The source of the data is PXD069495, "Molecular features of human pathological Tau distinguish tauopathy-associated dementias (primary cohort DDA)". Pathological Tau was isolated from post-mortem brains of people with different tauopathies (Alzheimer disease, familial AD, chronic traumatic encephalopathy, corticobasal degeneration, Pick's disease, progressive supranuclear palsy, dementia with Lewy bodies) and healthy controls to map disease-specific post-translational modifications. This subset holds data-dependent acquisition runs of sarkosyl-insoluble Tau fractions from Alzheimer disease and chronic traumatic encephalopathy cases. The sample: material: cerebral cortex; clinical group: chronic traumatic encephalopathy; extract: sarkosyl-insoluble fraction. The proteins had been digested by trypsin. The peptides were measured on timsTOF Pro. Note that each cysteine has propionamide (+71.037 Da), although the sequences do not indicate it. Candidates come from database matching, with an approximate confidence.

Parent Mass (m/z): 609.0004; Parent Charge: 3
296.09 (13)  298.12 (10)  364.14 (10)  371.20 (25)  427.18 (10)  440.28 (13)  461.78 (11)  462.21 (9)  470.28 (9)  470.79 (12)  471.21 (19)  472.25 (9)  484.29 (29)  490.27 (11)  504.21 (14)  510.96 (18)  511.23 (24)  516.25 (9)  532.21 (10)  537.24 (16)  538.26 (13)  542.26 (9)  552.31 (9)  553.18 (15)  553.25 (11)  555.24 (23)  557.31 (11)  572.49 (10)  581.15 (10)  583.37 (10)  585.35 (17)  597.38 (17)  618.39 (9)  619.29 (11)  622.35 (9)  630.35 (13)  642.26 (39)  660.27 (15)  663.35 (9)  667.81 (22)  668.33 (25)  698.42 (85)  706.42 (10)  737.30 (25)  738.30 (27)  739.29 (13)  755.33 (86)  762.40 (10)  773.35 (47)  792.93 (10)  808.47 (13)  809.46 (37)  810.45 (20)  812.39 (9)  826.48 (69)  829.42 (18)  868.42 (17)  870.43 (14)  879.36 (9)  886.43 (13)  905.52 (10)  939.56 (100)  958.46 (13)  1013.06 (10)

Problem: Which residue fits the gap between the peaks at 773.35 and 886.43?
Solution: Taking the difference yields 113.08, in agreement with leucine or isoleucine (L/I), residue mass 113.08.

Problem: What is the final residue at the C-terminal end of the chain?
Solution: Lysine (K)

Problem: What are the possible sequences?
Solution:
* QLEDCLILQTLLHSK - 99%

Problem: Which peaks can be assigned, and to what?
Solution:
371.20	y3
461.78	y8-NH3 2+
470.28	y8 2+
484.29	y4
516.25	DCLI internal
583.37	y10 2+
597.38	y5
642.26	b5-H2O
660.27	b5
698.42	y6
755.33	b6-H2O
773.35	b6
808.47	y7-H2O
809.46	y7-NH3
826.48	y7
868.42	b7-H2O
886.43	b7
939.56	y8

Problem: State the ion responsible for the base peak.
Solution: The m/z 939.56 peak is y8, meaning the last 8 residues (LQTLLHSK), charge 1+.